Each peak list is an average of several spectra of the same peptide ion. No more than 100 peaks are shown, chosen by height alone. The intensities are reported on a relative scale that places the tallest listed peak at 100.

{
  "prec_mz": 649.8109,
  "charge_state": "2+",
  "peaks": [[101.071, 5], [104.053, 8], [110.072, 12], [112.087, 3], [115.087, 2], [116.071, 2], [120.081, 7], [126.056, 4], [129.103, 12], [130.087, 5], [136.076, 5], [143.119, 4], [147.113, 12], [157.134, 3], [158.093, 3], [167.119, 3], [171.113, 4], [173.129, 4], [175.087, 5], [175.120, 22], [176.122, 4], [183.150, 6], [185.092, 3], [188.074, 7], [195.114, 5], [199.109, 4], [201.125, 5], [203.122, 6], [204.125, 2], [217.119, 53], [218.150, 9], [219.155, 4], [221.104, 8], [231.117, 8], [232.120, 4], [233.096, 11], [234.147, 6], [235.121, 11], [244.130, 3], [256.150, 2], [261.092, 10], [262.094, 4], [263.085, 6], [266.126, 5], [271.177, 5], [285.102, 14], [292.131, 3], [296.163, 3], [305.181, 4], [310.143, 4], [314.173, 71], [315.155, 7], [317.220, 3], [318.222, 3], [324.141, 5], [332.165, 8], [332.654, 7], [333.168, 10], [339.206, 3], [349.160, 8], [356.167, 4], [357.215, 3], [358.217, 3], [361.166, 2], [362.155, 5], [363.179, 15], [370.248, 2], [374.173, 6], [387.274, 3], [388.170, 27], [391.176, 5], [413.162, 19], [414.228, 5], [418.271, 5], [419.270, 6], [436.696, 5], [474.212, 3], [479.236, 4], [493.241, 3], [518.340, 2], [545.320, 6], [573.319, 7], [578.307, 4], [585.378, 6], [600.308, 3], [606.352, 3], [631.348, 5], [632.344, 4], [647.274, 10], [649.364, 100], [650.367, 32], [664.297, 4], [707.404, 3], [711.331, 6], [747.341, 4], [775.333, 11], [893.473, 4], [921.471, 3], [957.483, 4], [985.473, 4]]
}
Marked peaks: 104.053: imm(M); 129.103: y1-H2O; 130.087: y1-NH3; 147.113: y1; 217.119: y2-NH3; 233.096: a2; 234.147: y2; 261.092: b2; 262.094: b2+i; 305.181: y3; 418.271: y4; 606.352: y6; 707.404: y7
Putative IDs:
  METTQ(+0.98)TSTIASK, probability 99%
Explained intensity: 16%
Protein: Serine transporter SdaC (sdaC, P0AAD6)
Location: 1-12
Taxon: Escherichia coli

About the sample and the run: The sample was prepared from Escherichia coli. Note that fragmentation was by HCD.